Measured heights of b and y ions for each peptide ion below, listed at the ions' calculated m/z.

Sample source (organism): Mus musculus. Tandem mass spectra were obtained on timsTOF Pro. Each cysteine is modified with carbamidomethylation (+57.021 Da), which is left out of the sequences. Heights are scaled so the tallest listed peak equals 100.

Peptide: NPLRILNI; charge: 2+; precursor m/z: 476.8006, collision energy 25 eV
325.187 : 40 (b3)
359.229 : 26 (y3)
481.288 : 37 (b4)
594.372 : 35 (b5)
628.414 : 100 (y5)
707.456 : 33 (b6)
741.498 : 47 (y6)
821.499 : 27 (b7)
838.551 : 23 (y7)

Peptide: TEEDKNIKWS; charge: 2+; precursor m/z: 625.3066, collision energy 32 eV
360.140 : 100 (b3)
420.224 : 49 (y3)
475.167 : 41 (b4)
603.262 : 22 (b5)
647.351 : 39 (y5)
717.305 : 9 (b6)
775.446 : 25 (y6)
830.389 : 44 (b7)
890.473 : 29 (y7)
958.484 : 45 (b8)
1019.516 : 51 (y8)

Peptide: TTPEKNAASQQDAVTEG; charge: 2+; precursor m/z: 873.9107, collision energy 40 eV
306.130 : 39 (y3)
405.198 : 26 (y4)
591.262 : 30 (y6)
671.336 : 82 (b6)
719.321 : 64 (y7)
742.373 : 100 (b7)
813.410 : 60 (b8)
847.379 : 24 (y8)
900.442 : 47 (b9)
934.411 : 24 (y9)
1028.501 : 20 (b10)

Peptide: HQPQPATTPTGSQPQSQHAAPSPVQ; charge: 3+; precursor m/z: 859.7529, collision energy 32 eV
343.198 : 24 (y3)
527.282 : 100 (y5)
530.265 : 46 (b10^2)
558.775 : 44 (b11^2)
598.320 : 72 (y6)
623.812 : 31 (y12^2)
666.321 : 78 (b13^2)
760.374 : 69 (b7)
858.919 : 71 (y17^2)
861.421 : 9 (b8)
934.474 : 58 (y9)
990.470 : 37 (b19^2)
1025.988 : 79 (b20^2)
1059.522 : 32 (b10)
1074.515 : 77 (b21^2)

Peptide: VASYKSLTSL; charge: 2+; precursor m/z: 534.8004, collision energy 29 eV
320.182 : 51 (y3)
421.208 : 70 (b4)
520.298 : 80 (y5)
549.303 : 52 (b5)
636.335 : 86 (b6)
648.393 : 71 (y6)
749.419 : 32 (b7)
850.467 : 69 (b8)
898.488 : 100 (y8)
937.499 : 50 (b9)

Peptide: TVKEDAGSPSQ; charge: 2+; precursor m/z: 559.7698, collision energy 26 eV
331.161 : 100 (y3)
418.193 : 85 (y4)
458.261 : 50 (b4)
546.252 : 68 (y6)
573.288 : 100 (b5)
644.325 : 76 (b6)
661.279 : 53 (y7)
701.346 : 67 (b7)
788.378 : 98 (b8)
790.321 : 39 (y8)
918.416 : 18 (y9)
972.463 : 98 (b10)

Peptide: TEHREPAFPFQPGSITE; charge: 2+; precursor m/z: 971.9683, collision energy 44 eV
524.258 : 62 (b4)
603.298 : 100 (y6)
653.300 : 66 (b5)
731.357 : 62 (y7)
821.390 : 60 (b7)
968.458 : 51 (b8)
975.478 : 62 (y9)

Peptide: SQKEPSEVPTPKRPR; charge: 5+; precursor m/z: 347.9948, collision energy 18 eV
327.214 : 92 (y5^2)
329.164 : 29 (b6^2)
344.193 : 23 (b3)
377.738 : 34 (y6^2)
393.685 : 23 (b7^2)
426.264 : 100 (y7^2)
428.273 : 22 (y3)
443.219 : 25 (b8^2)
473.235 : 38 (b4)
475.798 : 53 (y8^2)
491.746 : 18 (b9^2)
540.320 : 40 (y9^2)
542.269 : 24 (b10^2)
556.368 : 18 (y4)
570.288 : 16 (b5)
583.836 : 28 (y10^2)
653.421 : 23 (y5)
657.320 : 27 (b6)
754.468 : 14 (y6)
786.363 : 20 (b7)
851.521 : 5 (y7)
885.431 : 4 (b8)

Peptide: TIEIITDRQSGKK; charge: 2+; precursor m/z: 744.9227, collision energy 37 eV
332.229 : 100 (y3)
344.182 : 86 (b3)
419.261 : 55 (y4)
457.266 : 77 (b4)
703.421 : 64 (y6)
786.424 : 48 (b7)
818.448 : 26 (y7)
919.496 : 74 (y8)
942.525 : 38 (b8)
1032.580 : 9 (y9)
1070.584 : 42 (b9)

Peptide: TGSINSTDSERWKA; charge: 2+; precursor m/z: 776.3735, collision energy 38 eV
359.193 : 61 (b4)
404.229 : 95 (y3)
473.235 : 57 (b5)
560.267 : 43 (b6)
560.330 : 73 (y4)
661.315 : 61 (b7)
689.373 : 60 (y5)
776.342 : 78 (b8)
776.405 : 50 (y6)
891.432 : 60 (y7)
992.417 : 67 (b10)
992.480 : 100 (y8)
1079.512 : 45 (y9)

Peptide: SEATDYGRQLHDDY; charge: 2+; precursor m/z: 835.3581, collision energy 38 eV
389.167 : 74 (b4)
504.194 : 85 (b5)
549.194 : 96 (y4)
662.278 : 74 (y5)
667.257 : 100 (b6)
790.337 : 68 (y6)
1003.459 : 70 (y8)
1008.438 : 48 (b9)

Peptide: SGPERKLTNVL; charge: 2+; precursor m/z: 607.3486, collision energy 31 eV
345.213 : 13 (y3)
527.257 : 76 (b5)
655.352 : 77 (b6)
687.440 : 84 (y6)
768.436 : 57 (b7)
843.541 : 52 (y7)
869.484 : 100 (b8)
983.527 : 63 (b9)
1069.636 : 60 (y9)